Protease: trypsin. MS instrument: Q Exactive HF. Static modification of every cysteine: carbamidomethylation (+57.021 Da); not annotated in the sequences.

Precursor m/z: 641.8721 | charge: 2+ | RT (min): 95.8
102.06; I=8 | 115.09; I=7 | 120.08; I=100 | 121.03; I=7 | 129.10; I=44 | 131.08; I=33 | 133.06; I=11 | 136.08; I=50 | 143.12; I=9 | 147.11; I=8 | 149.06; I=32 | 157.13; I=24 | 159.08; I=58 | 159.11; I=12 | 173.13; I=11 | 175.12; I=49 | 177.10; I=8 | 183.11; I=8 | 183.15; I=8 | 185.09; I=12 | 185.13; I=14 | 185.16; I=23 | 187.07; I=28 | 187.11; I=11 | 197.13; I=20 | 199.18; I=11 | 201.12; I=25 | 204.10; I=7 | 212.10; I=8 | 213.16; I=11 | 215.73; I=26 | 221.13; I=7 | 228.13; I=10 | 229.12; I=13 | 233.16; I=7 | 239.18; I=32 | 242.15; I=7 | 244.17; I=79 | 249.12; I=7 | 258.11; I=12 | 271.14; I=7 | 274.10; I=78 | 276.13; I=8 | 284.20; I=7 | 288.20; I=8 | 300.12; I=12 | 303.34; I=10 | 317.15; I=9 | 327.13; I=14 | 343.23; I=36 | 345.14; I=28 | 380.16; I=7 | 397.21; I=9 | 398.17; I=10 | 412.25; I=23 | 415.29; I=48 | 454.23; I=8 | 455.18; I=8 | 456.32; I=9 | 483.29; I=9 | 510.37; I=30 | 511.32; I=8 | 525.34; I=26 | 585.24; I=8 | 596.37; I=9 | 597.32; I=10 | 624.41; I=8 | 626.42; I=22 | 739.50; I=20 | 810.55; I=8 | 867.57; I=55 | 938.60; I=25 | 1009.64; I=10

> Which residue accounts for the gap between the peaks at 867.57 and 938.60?
The gap amounts to 71.03; the matching residue is alanine (A) at residue mass 71.04.

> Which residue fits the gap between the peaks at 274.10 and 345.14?
The residue mass of alanine (A) is 71.04, which matches the gap of 71.04.

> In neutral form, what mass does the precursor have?
It is 1281.730 Da, since (m/z − 1.00728) × 2 gives that value.

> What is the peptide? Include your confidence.
SADAAGALAVIVPK
How sure: 99%

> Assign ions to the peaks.
129.10 [y1-18]; 131.08 [a2]; 147.11 [y1]; 159.08 [b2]; 242.15 [internal-GAL]; 244.17 [y2]; 258.11 [internal-ADA]; 271.14 [internal-AAGA]; 274.10 [b3]; 284.20 [internal-LAV]; 317.15 [a4]; 327.13 [b4-18]; 343.23 [y3]; 345.14 [b4]; 398.17 [b5-18]; 455.18 [b6-18]; 456.32 [y4]; 626.42 [y6]; 739.50 [y7]; 810.55 [y8]; 867.57 [y9]; 938.60 [y10]; 1009.64 [y11]

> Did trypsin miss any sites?
No missed cleavages.

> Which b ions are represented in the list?
b2, b3 and b4.

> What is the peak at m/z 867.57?
m/z 867.57 = y9; the last 9 residues (GALAVIVPK), charge 1+.

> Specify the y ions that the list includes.
y1, y2, y3, y4, y6, y7, y8, y9, y10 and y11.